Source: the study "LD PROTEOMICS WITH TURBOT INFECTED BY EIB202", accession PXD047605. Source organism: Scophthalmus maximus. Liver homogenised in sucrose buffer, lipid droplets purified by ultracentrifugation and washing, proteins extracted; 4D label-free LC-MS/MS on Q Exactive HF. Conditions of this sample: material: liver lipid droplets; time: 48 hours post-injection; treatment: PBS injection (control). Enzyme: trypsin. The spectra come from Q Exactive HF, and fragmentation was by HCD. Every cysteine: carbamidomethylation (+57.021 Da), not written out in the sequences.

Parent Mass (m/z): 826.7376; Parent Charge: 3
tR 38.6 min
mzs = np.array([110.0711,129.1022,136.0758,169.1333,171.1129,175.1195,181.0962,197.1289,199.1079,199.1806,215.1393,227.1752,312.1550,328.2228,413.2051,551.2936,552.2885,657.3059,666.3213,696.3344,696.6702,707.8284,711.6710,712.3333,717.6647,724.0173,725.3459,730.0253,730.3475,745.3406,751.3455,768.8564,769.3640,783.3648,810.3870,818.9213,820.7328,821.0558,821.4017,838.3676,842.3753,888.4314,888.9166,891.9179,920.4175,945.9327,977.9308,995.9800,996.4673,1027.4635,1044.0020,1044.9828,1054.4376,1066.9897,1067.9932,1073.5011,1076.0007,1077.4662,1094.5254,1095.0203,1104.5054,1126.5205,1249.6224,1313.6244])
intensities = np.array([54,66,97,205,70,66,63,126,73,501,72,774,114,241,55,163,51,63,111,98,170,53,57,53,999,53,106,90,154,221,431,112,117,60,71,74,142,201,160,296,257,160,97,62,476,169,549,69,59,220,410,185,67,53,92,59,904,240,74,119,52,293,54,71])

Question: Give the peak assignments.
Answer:
175.12 y1
551.29 y4
666.32 y5
838.37 y7
725.35 y13++
768.86 y14++
842.38 y15++
891.92 y16++
920.42 y17++
977.93 y18++
1027.46 y19++
1076.00 y20++
717.66 y20+++
1126.52 y21++
751.35 y21+++
227.18 b2
328.22 b3
945.93 y18-CH4SO++
1066.99 y20-H2O++
1094.53 y21-CH4SO++
199.18 a2
820.73 p-H2O+++
821.06 p-NH3+++
169.13 int. PV-CO
171.11 int. TP-CO
181.10 int. TP-H2O
197.13 int. PV
199.11 int. TP
215.14 int. LT
312.16 int. PVD
413.21 int. TPVD
769.36 y14++ 13C
1095.02 y21-CH4SO++ 13C

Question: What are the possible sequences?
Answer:
1. LLTPVDGVM[Oxidation]SSGVRPN[Deamidated]GDDTFQR (probable, 90%)